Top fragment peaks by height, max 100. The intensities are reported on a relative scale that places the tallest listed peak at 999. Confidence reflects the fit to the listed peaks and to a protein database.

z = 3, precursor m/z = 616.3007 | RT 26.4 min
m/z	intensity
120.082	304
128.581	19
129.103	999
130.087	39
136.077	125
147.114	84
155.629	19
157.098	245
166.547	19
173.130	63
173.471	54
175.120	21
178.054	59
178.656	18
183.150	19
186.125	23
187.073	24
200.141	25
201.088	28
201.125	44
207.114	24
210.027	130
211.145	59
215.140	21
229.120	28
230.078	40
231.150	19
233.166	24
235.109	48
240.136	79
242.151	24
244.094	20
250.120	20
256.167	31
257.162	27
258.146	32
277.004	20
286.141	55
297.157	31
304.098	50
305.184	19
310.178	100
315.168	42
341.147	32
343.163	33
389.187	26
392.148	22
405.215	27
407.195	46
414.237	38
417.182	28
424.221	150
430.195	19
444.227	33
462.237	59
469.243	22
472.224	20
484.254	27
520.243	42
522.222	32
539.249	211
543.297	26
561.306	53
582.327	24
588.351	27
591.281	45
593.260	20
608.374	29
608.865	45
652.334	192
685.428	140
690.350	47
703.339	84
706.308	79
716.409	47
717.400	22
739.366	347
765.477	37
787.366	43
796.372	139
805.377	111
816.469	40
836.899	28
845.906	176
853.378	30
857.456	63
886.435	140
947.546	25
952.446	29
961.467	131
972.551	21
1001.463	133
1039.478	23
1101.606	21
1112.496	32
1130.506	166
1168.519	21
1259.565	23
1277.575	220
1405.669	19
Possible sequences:
1. GVVGEKFEDFSLDNYK - 99%
Modified residues: none
Error: +1.0 ppm
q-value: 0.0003
Precursor neutral mass: 1845.880 Da
Residues the ladder does not order: G1-V2, G4-E5
Peak labels:
  120.082 imm. F
  129.103 a2
  130.087 y1-NH3
  136.077 imm. Y
  147.114 y1
  157.098 b2
  173.130 SL-CO internal
  187.073 GE internal
  201.125 SL internal
  207.114 FS-CO internal
  229.120 LD internal
  230.078 DN internal
  235.109 FS internal
  240.136 EK-H2O internal
  256.167 b3
  258.146 EK internal
  286.141 VGE internal
  297.157 GEK-H2O internal
  310.178 y2
  315.168 GEK internal
  343.163 LDN internal
  392.148 FED internal
  405.215 EKF internal
  407.195 y3-NH3
  414.237 VGEK internal
  424.221 y3
  430.195 SLDN internal
  462.237 GEKF internal
  520.243 KFED internal
  522.222 y4-NH3
  539.249 y4
  652.334 y5
  703.339 y11++
  717.400 b7
  739.366 y6
  787.366 y13-H2O++
  796.372 y13++
  836.899 y14-H2O++
  845.906 y14++
  886.435 y7
  961.467 b9
  1001.463 y8
  1112.496 y9-H2O
  1130.506 y9
  1259.565 y10-H2O
  1277.575 y10
  1405.669 y11

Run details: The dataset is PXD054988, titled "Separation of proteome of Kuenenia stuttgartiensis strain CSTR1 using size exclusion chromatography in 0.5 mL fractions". Species: Candidatus Kuenenia stuttgartensis. Sample conditions: run type: fraction series; strain: CSTR1; material: cell extract; extract: size exclusion fraction F3 (0.5 mL); fraction: F3. Protease: trypsin. These are HCD spectra acquired on Orbitrap Fusion.